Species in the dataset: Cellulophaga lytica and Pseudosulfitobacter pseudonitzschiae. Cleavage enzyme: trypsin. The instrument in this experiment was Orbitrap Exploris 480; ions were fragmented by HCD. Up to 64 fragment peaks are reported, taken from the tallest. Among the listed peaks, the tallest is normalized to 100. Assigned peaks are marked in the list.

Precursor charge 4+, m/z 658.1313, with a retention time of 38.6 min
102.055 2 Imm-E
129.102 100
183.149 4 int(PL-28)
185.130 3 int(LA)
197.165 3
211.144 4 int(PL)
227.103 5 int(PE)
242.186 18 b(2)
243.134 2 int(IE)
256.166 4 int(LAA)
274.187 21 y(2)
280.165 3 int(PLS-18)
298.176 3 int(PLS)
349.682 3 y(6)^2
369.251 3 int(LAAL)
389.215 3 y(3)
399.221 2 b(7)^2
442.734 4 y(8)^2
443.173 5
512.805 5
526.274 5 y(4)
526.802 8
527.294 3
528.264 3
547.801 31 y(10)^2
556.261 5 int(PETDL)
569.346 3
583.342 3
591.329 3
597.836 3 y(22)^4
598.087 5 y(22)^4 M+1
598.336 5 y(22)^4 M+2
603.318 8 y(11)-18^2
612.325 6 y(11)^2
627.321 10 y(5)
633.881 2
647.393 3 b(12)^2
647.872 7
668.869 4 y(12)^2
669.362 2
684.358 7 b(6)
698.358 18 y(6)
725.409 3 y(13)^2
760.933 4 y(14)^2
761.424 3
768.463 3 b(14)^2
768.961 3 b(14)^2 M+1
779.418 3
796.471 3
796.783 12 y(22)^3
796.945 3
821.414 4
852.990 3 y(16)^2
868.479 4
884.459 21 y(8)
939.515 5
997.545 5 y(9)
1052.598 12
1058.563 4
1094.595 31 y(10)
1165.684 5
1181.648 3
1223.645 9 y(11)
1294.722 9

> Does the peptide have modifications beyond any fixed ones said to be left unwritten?
No, there is none to report.

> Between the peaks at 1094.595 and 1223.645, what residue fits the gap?
Measured gap 129.050 versus residue mass 129.043: a match to glutamate (E).

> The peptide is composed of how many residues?
A total of 24 residues.

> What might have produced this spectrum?
1) LKPETDLKLAALIEPLSVATHDVR: confident, 99%